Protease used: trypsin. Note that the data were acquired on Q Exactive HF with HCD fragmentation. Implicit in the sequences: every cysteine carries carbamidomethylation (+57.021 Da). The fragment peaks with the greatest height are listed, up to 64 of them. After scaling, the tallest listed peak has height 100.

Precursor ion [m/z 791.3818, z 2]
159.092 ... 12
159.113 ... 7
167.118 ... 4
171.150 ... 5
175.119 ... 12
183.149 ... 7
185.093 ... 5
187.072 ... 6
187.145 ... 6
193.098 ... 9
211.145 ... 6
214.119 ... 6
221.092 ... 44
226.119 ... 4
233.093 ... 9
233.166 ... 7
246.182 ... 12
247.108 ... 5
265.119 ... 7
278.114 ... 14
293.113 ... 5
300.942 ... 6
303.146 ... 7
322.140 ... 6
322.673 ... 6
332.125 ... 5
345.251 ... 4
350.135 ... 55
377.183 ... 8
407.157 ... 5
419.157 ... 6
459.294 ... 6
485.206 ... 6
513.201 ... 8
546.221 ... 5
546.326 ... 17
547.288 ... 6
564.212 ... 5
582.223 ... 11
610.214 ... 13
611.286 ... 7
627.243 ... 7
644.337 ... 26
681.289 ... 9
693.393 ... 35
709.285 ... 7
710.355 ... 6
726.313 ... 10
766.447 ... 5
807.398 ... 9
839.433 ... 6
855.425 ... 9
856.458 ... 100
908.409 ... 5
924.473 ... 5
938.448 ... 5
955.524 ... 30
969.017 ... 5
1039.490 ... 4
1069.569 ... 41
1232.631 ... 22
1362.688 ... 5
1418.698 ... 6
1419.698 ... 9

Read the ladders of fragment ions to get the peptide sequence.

Precursor m/z = 791.3818, charge = 2+, neutral mass = 1580.749 Da.

The y-ion series, read from the C-terminus, with a start of 19.018 (water plus a proton):
y2 246.182: +227.164 = a gap consistent with K + V
y3 345.251: +99.069 = V
y4 459.294: +114.043 = N
y5 546.326: +87.032 = S
y6 693.393: +147.067 = F
y7 856.458: +163.065 = Y
y8 955.524: +99.066 = V
y9 1069.569: +114.045 = N
y10 1232.631: +163.062 = Y
y? 1418.698: +186.067 = a gap consistent with W, or A + D, or E + G
Last y ion to whole peptide (MH+): 163.06 = Y

For the b series, read from the N-terminus and start from a proton (1.007):
b2 221.092: +220.085 = a gap consistent with G + Y
b3 350.135: +129.043 = E
b4 513.201: +163.066 = Y
b5 627.243: +114.042 = N
b6 726.313: +99.070 = V

The complement of y 1418.698 lies 57.03 from b 221.092: G

What the steps support is YGEYNVYFSNV{227.164}; they leave the rest open.

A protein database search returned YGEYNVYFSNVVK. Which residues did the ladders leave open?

The gap of 227.164 is VK, calculated 227.163.
The peptide's calculated mass is 1580.751 Da.

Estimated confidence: 99%
Assignments: y2 +VK 246.182 | y3 +V 345.251 | y4 +N 459.294 | y5 +S 546.326 | y6 +F 693.393 | y7 +Y 856.458 | y8 +V 955.524 | y9 +N 1069.569 | y10 +Y 1232.631 | y12 +GE 1418.698 | b2 +YG 221.092 | b3 +E 350.135 | b4 +Y 513.201 | b5 +N 627.243 | b6 +V 726.313 | y7-NH3 839.433 | b3-H2O 332.125 | b5-NH3 610.214 | b6-NH3 709.285 | a2 193.098 | a3 322.140 | a4 485.206 | internal-GE 187.072 | internal-NV 214.119 | internal-EY-CO 265.119 | internal-YN 278.114 | internal-EY 293.113 | internal-YNV 377.183 | internal-EYN 407.157 | y12 M+1 1419.698